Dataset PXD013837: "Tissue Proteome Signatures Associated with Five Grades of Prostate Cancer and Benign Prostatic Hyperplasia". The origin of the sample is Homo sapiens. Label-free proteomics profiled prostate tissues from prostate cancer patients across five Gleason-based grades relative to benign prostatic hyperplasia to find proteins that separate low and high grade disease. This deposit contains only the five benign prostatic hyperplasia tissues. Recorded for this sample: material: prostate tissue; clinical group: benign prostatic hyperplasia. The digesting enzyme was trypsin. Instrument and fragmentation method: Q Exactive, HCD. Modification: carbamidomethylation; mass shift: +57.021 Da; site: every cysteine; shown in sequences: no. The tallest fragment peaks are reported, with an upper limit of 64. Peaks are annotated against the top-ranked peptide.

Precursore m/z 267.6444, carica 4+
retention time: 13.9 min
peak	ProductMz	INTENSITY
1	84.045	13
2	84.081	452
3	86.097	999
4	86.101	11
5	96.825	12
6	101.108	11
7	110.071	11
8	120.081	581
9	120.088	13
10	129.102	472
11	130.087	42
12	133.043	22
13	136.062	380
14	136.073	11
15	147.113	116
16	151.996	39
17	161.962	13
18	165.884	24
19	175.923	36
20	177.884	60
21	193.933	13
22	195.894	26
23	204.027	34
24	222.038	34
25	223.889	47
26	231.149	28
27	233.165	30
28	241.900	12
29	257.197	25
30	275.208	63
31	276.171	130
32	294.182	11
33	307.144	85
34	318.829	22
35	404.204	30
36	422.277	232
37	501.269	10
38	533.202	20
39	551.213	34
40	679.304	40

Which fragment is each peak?
147.113 [y1+], 307.144 [y2+], 551.213 [y4+], 679.304 [y5+], 404.204 [y6++], 318.829 [y7+++], 129.102 [y1-H2O+], 130.087 [y1-NH3+], 533.202 [y4-H2O+], 233.165 [a2+], 257.197 [int KK], 276.171 [int FK], 501.269 [int KKED], 84.045 [immonium E-H2O], 84.081 [immonium K-NH3], 86.097 [immonium L/I], 101.108 [immonium K], 120.081 [immonium F], 133.043 [immonium C(cam)]

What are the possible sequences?
IFKKEDCK
Probability correct: 0.99

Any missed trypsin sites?
2 skipped, after K3 and K4.

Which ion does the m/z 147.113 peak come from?
The ion at m/z 147.113 is y1+, corresponding to the last residue (K), charge 1+.

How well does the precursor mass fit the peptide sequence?
The expected m/z is 267.6443, making the error +0.4 ppm.

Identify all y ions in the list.
y1, y2, y4, y5, y6 and y7.